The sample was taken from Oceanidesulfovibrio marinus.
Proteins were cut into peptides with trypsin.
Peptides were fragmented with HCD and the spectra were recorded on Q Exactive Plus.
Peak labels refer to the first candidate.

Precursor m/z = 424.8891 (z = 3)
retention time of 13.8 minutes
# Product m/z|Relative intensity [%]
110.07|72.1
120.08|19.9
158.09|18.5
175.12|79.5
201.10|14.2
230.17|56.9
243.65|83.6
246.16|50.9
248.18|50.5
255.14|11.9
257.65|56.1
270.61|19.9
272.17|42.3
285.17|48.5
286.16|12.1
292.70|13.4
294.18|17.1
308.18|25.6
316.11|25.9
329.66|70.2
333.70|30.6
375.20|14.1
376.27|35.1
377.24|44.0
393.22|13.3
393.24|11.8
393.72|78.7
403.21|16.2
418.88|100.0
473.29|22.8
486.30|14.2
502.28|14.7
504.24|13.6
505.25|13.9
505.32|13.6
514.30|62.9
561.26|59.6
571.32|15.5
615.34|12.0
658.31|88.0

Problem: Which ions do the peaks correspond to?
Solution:
175.12	y1
246.16	y2
375.20	y3
504.24	y4
561.26	y5
658.31	y6
329.66	y6++
377.24	b1
514.30	b2
257.65	b2++
615.34	b3
308.18	b3++
158.09	y1-NH3
505.25	b7-H2O++
486.30	a2
418.88	precursor-H2O+++
316.11	int GEE
110.07	imm(H)
120.08	imm(F)
230.17	intact tag

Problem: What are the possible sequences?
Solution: [TMT6plex]-FHTPGEEAR
Probability correct: 99%

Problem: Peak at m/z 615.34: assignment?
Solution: You are looking at b3 at m/z 615.34, which corresponds to the first 3 residues (FHT), charge 1+.